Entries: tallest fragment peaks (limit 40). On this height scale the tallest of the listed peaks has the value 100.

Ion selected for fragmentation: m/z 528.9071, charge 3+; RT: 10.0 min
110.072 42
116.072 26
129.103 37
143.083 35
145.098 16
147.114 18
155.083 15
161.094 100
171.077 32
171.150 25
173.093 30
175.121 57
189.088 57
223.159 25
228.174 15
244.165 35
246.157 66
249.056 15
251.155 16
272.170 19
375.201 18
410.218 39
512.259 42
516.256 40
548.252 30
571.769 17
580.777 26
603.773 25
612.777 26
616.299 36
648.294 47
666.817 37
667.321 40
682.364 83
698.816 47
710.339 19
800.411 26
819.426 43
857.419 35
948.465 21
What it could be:
1) TSTAEM[+15.9949]EHGLHEAR | 99%
Mods: oxidation on M6; Matched intensity: 74%; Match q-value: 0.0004; Order not shown by the fragments: T1-S2, G9-L10
Peak labels:
- y1, 175.121
- y2, 246.157
- y3, 375.201
- y4, 512.259
- y6, 682.364
- y7, 819.426
- y7^2, 410.218
- y8, 948.465
- y9^2, 548.252
- y10^2, 612.777
- y11^2, 648.294
- y12^2, 698.816
- b2, 189.088
- y9-64^2, 516.256
- y10-64^2, 580.777
- y10-18^2, 603.773
- y11-64^2, 616.299
- y12-64^2, 666.817
- b2-18, 171.077
- a2, 161.094
- int TA-28, 145.098
- int TA-18, 155.083
- int TA, 173.093
- immonium H, 110.072
- y12-64^2 isotope, 667.321

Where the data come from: Sample organism: Homo sapiens. Sample details: strain: LNCaP; material: cells; health: prostate cancer; genotype: overexpression of 3xFlag-VSTM2L; treatment: anti-Flag pull-down of VSTM2L; extract: anti-Flag immunoprecipitate, gel bands. Digestion of the proteins employed trypsin. Setup: Q Exactive HF, HCD.